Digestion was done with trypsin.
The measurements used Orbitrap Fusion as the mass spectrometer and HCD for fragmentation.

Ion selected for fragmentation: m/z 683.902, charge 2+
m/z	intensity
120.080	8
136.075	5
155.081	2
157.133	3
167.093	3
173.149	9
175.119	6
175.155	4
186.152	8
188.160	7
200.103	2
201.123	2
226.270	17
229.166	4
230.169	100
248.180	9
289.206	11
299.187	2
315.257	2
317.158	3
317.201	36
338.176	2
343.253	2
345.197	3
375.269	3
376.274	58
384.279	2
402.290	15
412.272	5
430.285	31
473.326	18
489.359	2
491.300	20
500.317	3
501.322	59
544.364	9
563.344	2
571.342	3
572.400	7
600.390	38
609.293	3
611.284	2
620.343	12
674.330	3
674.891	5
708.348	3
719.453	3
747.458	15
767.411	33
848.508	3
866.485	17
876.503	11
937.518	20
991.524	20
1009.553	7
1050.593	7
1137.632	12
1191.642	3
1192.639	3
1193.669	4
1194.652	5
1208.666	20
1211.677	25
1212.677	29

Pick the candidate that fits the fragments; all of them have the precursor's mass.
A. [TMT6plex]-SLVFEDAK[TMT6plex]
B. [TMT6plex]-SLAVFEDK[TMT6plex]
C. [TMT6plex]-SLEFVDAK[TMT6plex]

Final answer: B, [TMT6plex]-SLAVFEDK[TMT6plex]. Compare the matched b and y ions: 6 for A, 14 for B and 6 for C.

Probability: 99%
Interpreted peaks:
120.08	immonium F
230.17	tag ion
289.21	a1
317.20	b1
376.27	y1
402.29	a2
412.27	b2-H2O
430.29	b2
473.33	a3
491.30	y2
501.32	b3
600.39	b4
620.34	y3
674.89	p-H2O^2
747.46	b5
767.41	y4
848.51	a6
866.49	y5
876.50	b6
937.52	y6
991.52	b7
1050.59	y7